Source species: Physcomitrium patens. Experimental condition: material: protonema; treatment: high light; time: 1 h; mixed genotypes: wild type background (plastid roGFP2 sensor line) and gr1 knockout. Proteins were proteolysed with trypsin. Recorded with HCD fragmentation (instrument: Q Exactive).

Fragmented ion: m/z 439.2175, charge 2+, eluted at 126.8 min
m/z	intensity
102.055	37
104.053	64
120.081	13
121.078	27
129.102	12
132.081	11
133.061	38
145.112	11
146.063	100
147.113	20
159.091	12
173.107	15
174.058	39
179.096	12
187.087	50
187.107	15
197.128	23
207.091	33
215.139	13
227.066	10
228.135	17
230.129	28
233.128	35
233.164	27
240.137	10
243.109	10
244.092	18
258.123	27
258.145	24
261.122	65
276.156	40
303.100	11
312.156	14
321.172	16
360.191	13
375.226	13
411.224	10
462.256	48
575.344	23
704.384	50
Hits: {"[+42.0106]-MELSVEK": 0.90}
PTMs: acetylation on the N-terminus
Molecular formula: C37H64N8O14S
Calculated mass: 876.4263 Da
Intensity explained: 47%
Bond coverage: 6 of 6
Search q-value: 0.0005
Observed mass: 876.420 Da
Order not shown by the fragments: none
Matched peaks: 102.055 [imm E], 104.053 [imm M], 129.102 [y1-H2O], 146.063 [a1], 147.113 [y1], 174.058 [b1], 187.107 [internal-SV], 258.145 [y2-H2O], 276.156 [y2], 303.100 [b2], 375.226 [y3], 462.256 [y4], 575.344 [y5], 704.384 [y6]